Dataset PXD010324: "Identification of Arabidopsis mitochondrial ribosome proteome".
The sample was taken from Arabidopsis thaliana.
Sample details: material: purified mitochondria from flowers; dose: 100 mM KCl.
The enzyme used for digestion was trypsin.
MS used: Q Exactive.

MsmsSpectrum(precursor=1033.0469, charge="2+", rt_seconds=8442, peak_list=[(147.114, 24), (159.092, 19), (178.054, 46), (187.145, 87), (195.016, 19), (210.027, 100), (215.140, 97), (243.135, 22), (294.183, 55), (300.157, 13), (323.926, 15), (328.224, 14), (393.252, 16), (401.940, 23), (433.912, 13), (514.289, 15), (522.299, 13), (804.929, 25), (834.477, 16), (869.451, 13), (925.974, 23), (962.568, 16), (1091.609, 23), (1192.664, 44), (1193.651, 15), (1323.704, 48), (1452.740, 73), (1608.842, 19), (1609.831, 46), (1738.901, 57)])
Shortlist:
#1 TLLEGVEMTEKQLAEVFK, almost certain
Theoretical neutral mass: 2064.0813 Da | Precursor mass error: -1.0 ppm | Share of listed intensity explained: 63% | Bonds covered: 14 of 17 | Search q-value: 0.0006 | Order not shown by the fragments: T1-L2, Q12-A14
Fragment annotation:
b2	215.140
a2	187.145
y12	1452.740
y2	294.183
y11	1323.704
y10	1192.664
y14 2+	804.929
y1	147.114
y9	1091.609
internal-LE	243.135
y14	1608.842
y3	393.252
y7	834.477
y8	962.568
b5	514.289
b3	328.224
y15 2+	869.451
internal-LEG	300.157
y4	522.299